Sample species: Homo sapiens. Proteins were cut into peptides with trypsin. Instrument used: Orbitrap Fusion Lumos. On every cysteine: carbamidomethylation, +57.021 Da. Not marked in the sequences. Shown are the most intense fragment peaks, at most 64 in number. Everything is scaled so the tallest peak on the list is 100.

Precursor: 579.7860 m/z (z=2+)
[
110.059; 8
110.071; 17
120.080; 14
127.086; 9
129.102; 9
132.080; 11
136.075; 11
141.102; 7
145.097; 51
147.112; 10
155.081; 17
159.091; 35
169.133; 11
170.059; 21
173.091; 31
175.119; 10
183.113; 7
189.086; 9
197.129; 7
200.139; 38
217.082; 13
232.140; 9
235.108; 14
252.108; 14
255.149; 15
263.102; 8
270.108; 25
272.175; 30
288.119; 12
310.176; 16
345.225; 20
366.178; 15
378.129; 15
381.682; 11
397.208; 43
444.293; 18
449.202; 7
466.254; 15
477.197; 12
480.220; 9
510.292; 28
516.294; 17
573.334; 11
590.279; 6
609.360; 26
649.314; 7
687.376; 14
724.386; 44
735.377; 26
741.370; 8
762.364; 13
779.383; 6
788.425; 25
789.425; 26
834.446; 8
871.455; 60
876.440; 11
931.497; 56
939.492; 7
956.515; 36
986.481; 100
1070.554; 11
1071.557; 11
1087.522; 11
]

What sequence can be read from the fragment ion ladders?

With m/z 579.7860 and charge 2+, the precursor has a neutral mass of 1157.557 Da.

y ions read from the C-terminal end; the starting point is water plus a proton (19.018):
y1 147.112: +128.094 = K
y2 310.176: +163.064 = Y
y3 397.208: +87.032 = S
y4 510.292: +113.084 = L/I
y5 609.360: +99.068 = V
y6 724.386: +115.026 = D
y7 871.455: +147.069 = F
y8 986.481: +115.026 = D
y9 1087.522: +101.041 = T
Taking the last y ion from MH+ leaves 71.04 = A

b ions read from the N-terminal end; the starting point is a proton (1.007):
b2 173.091: +172.084 = tentatively A + T, order unknown
b3 288.119: +115.028 = D
b 762.364: +474.245 = an unresolved gap
Subtract the last b ion from the whole peptide (MH+, less water): 378.19 = an unresolved gap

Record: peptide ATDFDVLSYK, matched; mass 1157.560 Da, calculated. Note that the steps do not separate L from I.

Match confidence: secure
Fragment assignments: 120.080: F immonium; 129.102: y1-H2O+; 136.075: Y immonium; 145.097: a2+; 147.112: y1+; 155.081: b2-H2O+; 173.091: b2+; 189.086: int. TD-CO; 217.082: int. TD; 235.108: int. DF-CO; 263.102: int. DF; 270.108: b3-H2O+; 288.119: b3+; 310.176: y2+; 378.129: int. DFD; 397.208: y3+; 477.197: int. DFDV; 510.292: y4+; 609.360: y5+; 724.386: y6+; 762.364: b7+; 871.455: y7+; 986.481: y8+; 1087.522: y9+